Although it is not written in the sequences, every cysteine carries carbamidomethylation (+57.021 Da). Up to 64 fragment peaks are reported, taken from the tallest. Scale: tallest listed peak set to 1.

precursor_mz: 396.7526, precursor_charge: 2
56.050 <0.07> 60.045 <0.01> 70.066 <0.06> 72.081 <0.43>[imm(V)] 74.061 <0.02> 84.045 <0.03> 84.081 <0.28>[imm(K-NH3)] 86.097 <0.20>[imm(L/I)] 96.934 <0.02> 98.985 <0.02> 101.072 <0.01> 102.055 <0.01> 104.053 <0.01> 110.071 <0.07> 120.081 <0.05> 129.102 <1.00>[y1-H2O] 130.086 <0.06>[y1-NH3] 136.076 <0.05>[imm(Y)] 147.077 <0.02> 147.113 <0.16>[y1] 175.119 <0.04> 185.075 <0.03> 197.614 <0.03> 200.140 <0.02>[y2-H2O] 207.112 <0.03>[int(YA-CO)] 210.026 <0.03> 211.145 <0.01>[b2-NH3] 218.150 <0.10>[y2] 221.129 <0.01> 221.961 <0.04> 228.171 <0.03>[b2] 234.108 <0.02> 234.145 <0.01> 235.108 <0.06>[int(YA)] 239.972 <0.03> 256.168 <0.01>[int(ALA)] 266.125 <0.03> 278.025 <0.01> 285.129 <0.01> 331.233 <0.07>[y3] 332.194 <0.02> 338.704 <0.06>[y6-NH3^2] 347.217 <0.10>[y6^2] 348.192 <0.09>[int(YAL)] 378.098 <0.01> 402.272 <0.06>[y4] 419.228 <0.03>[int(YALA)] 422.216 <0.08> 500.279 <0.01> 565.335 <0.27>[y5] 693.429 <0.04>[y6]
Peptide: VKYALAK
Certainty: secure
Modifications: none
Calculated mass: 791.4905 Da
Error: +0.2 ppm
Backbone bonds with an ion: 6 of 6
Source protein: Small ribosomal subunit protein uS4 (RpS9, P55935)
Protein positions: 47-53

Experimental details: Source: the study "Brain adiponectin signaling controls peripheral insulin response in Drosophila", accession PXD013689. Derived from Drosophila melanogaster. The protein sample was treated with trypsin for digestion. Mass spectrometer: Q Exactive.